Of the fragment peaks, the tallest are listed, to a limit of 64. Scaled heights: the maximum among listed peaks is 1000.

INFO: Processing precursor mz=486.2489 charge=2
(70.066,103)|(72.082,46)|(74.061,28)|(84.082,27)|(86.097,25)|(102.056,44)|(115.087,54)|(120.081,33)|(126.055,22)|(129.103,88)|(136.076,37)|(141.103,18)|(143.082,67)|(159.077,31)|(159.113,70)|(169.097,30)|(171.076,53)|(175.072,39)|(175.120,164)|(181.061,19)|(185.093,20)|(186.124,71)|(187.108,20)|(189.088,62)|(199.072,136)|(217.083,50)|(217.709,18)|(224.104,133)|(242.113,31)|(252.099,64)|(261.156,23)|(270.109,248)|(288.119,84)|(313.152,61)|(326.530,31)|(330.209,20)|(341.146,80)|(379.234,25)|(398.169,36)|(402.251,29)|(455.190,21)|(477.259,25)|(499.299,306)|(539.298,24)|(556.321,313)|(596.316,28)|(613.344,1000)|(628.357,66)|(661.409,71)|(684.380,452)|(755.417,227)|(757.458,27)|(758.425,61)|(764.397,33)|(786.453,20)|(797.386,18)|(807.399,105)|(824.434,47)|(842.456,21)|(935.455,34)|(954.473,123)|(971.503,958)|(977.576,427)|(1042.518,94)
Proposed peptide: ESAAGGPAGVR 99%
Modified residues: none | Chemical formula: C39H66N14O15 | Precursor error: +0.0 ppm | Matched intensity: 55% | Backbone bonds with an ion: 8 of 10 | From protein: Microtubule cross-linking factor 2 (MTCL2, O94964) | Location: 145-155
Peak assignments:
| m/z | ion |
|---|---|
| 70.066 | P immonium |
| 72.082 | V immonium |
| 102.056 | a1 |
| 115.087 | internal-AA-CO |
| 141.103 | internal-PA-CO |
| 143.082 | internal-AA |
| 159.077 | internal-SA |
| 169.097 | internal-PA |
| 175.120 | y1 |
| 189.088 | a2 |
| 199.072 | b2-H2O |
| 217.083 | b2 |
| 270.109 | b3-H2O |
| 288.119 | b3 |
| 341.146 | b4-H2O |
| 398.169 | b5-H2O |
| 402.251 | y4 |
| 455.190 | b6-H2O |
| 499.299 | y5 |
| 539.298 | y6-NH3 |
| 556.321 | y6 |
| 596.316 | y7-NH3 |
| 613.344 | y7 |
| 684.380 | y8 |
| 755.417 | y9 |
| 797.386 | b10 |
| 824.434 | y10-H2O |
| 842.456 | y10 |

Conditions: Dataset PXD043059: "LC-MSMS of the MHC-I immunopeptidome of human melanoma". This sample is of Homo sapiens origin. Recorded for this sample: extract: MHC class I immunoprecipitated peptides. The peptides were analyzed without enzymatic digestion. The instrument used was orbitrap.